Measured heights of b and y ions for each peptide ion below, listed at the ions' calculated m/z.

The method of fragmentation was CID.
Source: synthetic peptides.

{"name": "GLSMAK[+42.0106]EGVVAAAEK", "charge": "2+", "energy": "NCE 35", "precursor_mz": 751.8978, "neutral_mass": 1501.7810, "peak_mz": [258.145,276.155,347.193,372.716,380.189,389.185,408.700,418.230,458.234,460.222,489.267,507.768,522.290,543.287,557.809,588.335,614.324,623.329,630.328,666.845,678.845,687.404,723.387,744.425,759.371,816.392,873.468,915.460,1014.529,1043.573,1085.566,1114.610,1156.603,1227.640,1245.651,1332.683,1356.683], "relInt": [9,11,32,7,1,3,1,43,2,16,72,1,2,3,10,67,2,25,32,66,5,31,30,100,6,11,99,41,57,72,38,42,37,19,8,6,34], "label": ["b3","y2","y3","y8(2+)","b7(2+)","b4","b8(2+)","y4","b9(2+)","b5","y5","b10(2+)","y10(2+)","b11(2+)","y11(2+)","y6","b13(2+)","y12(2+)","b6","y13(2+)","b14(2+)","y7","y14(2+)","y8","b7","b8","y9","b9","b10","y10","b11","y11","b12","b13","y12","y13","b14"]}

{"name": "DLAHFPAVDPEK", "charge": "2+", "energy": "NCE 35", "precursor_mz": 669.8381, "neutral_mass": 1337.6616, "peak_mz": [276.155,373.208,488.235,612.325,851.441,966.468,1192.563], "relInt": [2,57,2,35,16,100,6], "label": ["y2","y3","y4","y11(2+)","b8","b9","b11"]}

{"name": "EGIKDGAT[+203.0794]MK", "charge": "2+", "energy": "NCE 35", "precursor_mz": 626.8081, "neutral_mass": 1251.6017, "peak_mz": [187.071,272.142,278.153,300.155,428.250,477.234,533.776,543.277,553.755,562.287,582.280,600.299,653.317,671.336,710.339,825.366,953.461,975.463,1106.503], "relInt": [3,2,9,5,5,18,6,33,1,100,6,2,6,5,42,45,16,1,3], "label": ["b2","b5(2+)","y2","b3","b4","y7(2+)","y8(2+)","b5","b9(2+)","y9(2+)","y3","b6","y4","b7","y5","y6","y7","b8","b9"]}

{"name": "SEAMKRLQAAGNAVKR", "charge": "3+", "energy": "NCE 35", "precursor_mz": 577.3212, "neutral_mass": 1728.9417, "peak_mz": [175.119,217.082,288.119,322.696,352.181,358.214,402.282,408.723,419.159,457.762,473.319,508.271,514.304,543.790,547.254,587.362,592.355,629.322,644.384,656.402,664.841,703.356,714.375,715.421,721.922,757.441,778.422,786.458,816.440,821.962,914.517,944.498,1027.601], "relInt": [5,13,10,2,1,2,3,1,1,1,6,4,4,5,3,3,18,3,22,40,4,2,8,15,48,100,16,12,1,2,2,2,1], "label": ["y1","b2","b3","y6(2+)","b6(2+)","y7(2+)","y3","b7(2+)","b4","y9(2+)","y4","b9(2+)","y10(2+)","b10(2+)","b5","y5","y11(2+)","b12(2+)","y6","y12(2+)","b13(2+)","b6","b14(2+)","y7","y13(2+)","y14(2+)","b15(2+)","y8","b7","y15(2+)","y9","b8","y10"]}